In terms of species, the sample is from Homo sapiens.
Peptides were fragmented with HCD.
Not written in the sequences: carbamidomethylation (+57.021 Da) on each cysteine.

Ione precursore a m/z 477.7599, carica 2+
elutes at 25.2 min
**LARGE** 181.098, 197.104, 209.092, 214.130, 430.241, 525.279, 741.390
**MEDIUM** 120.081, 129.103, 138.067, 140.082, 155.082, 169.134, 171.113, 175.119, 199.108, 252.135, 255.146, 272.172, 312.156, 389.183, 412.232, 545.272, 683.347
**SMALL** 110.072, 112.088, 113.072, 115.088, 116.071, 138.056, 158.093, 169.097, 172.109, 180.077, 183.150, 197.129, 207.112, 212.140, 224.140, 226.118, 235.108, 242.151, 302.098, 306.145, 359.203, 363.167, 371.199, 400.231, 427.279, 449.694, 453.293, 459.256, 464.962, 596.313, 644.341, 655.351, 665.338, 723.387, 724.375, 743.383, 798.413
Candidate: GRPVDASPR
Confidence: 99%
Other contenders: n/a
PTMs: none
Formula: C39H67N15O13
Matched intensity: 53%
Cleavages seen: 7 of 8
From protein: Cytoplasmic dynein 1 light intermediate chain 1 (DYNC1LI1, Q9Y6G9)
Residues: 392-400
Neutral mass: 953.505 Da
Stretches of unproven order: G1-R2
Peak annotations: 112.088 (immonium R-NH3), 158.093 (y1-NH3+), 169.134 (internal-PV-CO), 175.119 (y1+), 197.104 (b2-NH3+), 197.129 (internal-PV), 207.112 (y4-NH3++), 214.130 (b2+), 255.146 (y2-NH3+), 272.172 (y2+), 312.156 (internal-PVD), 359.203 (y3+), 371.199 (y7++), 412.232 (y4-H2O+), 430.241 (y4+), 525.279 (b5+), 545.272 (y5+), 596.313 (b6+), 644.341 (y6+), 655.351 (a7+), 665.338 (b7-H2O+), 683.347 (b7+), 741.390 (y7+)